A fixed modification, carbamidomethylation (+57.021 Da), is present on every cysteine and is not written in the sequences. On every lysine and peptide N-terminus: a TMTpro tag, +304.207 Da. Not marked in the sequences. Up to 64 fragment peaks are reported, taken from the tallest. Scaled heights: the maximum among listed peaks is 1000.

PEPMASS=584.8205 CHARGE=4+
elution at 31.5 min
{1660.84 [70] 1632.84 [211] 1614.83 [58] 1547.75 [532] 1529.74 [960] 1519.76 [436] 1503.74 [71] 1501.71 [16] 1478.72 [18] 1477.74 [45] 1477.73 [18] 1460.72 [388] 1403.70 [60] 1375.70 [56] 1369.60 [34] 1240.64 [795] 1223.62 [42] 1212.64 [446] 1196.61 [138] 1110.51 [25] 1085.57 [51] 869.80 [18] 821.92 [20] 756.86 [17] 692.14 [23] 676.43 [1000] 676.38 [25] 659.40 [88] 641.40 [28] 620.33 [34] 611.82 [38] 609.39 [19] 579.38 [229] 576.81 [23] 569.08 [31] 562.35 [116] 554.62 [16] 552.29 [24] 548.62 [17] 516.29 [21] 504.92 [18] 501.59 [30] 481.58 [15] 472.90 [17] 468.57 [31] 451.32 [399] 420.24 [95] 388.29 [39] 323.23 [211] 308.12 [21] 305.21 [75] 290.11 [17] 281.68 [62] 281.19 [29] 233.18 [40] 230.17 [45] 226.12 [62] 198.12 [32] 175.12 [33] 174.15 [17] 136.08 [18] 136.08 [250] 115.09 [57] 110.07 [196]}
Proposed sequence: DSHTRTTHYGSLPQK (99%)
Modifications: only the fixed ones; Molecular formula: C89[13C]14H164N26[15N]4O31; Calculated monoisotopic mass: 2335.2530 Da; Share of listed intensity explained: 84%; Backbone bonds with an ion: 9 of 14; Protein: Myelin basic protein (Mbp, P02688); Position in protein: 86-100; Protein's organism: Rattus norvegicus; Precursor neutral mass: 2335.253 Da; Order taken from the database: S2-T7
Matched peaks:
  110.07 imm H
  136.08 imm Y
  198.12 internal PQ-28
  226.12 internal PQ
  281.68 y2-17(2+)
  290.11 internal YGS-18
  305.21 tag ion
  308.12 internal YGS
  420.24 b1
  451.32 y1
  468.57 b9(3+)
  552.29 b7(2+)
  562.35 y2-17
  579.38 y2
  611.82 b8-18(2+)
  659.40 y3-17
  676.43 y3
  821.92 b12-18(2+)
  1085.57 b7-18
  1212.64 a8
  1223.62 b8-17
  1240.64 b8
  1375.70 a9
  1403.70 b9
  1460.72 b10
  1519.76 a11
  1529.74 b11-18
  1547.75 b11
  1632.84 a12
  1660.84 b12

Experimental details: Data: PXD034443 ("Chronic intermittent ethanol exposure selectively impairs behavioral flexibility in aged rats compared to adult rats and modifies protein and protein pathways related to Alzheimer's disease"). Derived from Rattus norvegicus. Sample conditions: material: hippocampus; time: young adult (8 weeks old at start); tmt mix: ethanol gavage and water gavage rats; fraction: 3. Proteins were subjected to digestion with trypsin. The mass spectrometer used for acquisition was Q Exactive HF.